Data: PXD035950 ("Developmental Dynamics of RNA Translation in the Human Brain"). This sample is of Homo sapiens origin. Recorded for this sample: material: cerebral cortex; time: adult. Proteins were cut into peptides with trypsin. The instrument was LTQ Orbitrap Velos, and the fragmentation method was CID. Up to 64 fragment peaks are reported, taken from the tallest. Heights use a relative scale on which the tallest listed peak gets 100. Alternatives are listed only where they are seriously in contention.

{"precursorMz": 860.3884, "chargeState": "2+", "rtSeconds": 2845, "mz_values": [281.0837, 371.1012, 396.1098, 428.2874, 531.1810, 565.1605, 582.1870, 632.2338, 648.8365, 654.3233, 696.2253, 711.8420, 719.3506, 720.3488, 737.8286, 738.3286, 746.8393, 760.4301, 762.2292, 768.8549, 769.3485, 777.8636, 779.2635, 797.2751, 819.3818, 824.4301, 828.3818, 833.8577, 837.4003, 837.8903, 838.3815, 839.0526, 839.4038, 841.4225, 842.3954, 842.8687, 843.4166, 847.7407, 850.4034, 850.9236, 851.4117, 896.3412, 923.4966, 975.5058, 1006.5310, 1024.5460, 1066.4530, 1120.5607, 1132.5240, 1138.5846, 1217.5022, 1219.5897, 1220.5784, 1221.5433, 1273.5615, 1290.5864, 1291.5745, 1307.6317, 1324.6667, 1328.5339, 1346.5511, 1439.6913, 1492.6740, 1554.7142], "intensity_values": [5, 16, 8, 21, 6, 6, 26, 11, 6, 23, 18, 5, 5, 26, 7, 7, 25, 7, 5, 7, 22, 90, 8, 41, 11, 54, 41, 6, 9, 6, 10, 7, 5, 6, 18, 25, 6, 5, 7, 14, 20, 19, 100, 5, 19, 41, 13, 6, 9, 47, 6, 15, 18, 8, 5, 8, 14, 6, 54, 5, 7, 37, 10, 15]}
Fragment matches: 281.08 -> y(2) | 396.11 -> y(3) | 582.19 -> y(4) | 696.23 -> y(5) | 797.28 -> y(6) | 1346.55 -> y(11) | 923.50 -> b(8) | 1024.55 -> b(9) | 1138.58 -> b(10) | 1324.67 -> b(11) | 1439.69 -> b(12) | 720.35 -> b(12)^2 | 1554.71 -> b(13) | 777.86 -> b(13)^2 | 632.23 -> y(5)-CH4SO | 779.26 -> y(6)-H2O | 1006.53 -> b(9)-H2O | 1120.56 -> b(10)-H2O | 1307.63 -> b(11)-NH3 | 654.32 -> b(11)-NH3^2 | 711.84 -> b(12)-NH3^2 | 768.85 -> b(13)-H2O^2 | 769.35 -> b(13)-NH3^2 | 828.38 -> precursor-CH4SO^2 | 531.18 -> internal NWDD
Top hit: YPIEHGIITNWDDM[Oxidation]
Conf.: almost certain
Mass error: +0.7 ppm | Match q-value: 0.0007 | Neutral mass: 1718.762 Da